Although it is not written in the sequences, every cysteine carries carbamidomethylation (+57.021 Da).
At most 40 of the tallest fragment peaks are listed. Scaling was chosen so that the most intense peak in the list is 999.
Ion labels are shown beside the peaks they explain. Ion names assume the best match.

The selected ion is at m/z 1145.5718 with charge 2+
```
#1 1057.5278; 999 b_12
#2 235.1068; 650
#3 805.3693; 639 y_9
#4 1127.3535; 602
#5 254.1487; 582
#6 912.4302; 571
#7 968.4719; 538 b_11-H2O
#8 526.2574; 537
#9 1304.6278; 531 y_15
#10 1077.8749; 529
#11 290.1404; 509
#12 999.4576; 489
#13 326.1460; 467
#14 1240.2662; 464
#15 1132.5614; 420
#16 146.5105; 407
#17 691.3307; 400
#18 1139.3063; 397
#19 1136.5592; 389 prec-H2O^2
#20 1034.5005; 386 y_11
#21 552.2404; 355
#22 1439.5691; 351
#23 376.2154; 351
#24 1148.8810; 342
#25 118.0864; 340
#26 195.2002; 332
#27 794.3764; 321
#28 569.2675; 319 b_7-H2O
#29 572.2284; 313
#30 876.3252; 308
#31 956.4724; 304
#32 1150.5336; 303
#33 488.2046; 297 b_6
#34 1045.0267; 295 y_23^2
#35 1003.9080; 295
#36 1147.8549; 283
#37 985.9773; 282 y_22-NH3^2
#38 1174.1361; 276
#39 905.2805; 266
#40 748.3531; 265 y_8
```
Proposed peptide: SGGTGQVNTALAGAATKGPGESGSSK
How sure: high
Modifications: none | Calculated monoisotopic mass: 2289.1197 Da | Share of listed intensity explained: 30% | Source protein: Golgi associated RAB2B interactor family member 3 (GARIN3, A0A9L0SY79) | Residues: 340-365

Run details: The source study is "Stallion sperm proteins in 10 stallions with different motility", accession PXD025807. Species sampled: Equus caballus. The protein sample was treated with trypsin for digestion. Note that fragmentation was by CID.